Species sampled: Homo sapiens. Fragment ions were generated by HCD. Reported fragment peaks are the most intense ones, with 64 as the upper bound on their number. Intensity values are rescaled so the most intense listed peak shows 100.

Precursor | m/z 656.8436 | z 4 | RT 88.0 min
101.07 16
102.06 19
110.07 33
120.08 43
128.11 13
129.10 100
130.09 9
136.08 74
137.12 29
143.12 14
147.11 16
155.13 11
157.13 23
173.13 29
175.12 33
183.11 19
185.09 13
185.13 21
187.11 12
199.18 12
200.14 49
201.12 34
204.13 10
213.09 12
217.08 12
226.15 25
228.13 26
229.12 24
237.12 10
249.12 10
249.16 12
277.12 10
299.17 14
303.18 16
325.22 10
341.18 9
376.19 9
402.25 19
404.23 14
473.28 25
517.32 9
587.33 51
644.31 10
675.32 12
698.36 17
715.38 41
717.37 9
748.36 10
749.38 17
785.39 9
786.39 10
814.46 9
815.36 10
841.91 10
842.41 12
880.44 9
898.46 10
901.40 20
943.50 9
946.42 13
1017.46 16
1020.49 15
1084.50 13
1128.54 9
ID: DPKVEFLLNAHSSKDEVQNAVQR (almost certain)
Molecular formula: C113H182N34O38
Error: +3.8 ppm
Explained intensity: 34%
Source protein: Collagen alpha-3(VI) chain (COL6A3, P12111)
Location: 1279-1301
Neutral mass: 2623.345 Da
Order not shown by the fragments: D1-P2, V4-L7, N9-A10, H11-D15, E16-V17
Peak assignments:
101.07 imm Q
102.06 imm E
110.07 imm H
120.08 imm F
175.12 y1
185.09 a2
213.09 b2
299.17 internal-LNA
303.18 y2
325.22 internal-PKV
341.18 b3
376.19 internal-VEF
402.25 y3
473.28 y4
587.33 y5
715.38 y6
749.38 y13^2+
841.91 y15^2+
842.41 y15^2+ iso1
898.46 y16^2+
943.50 y8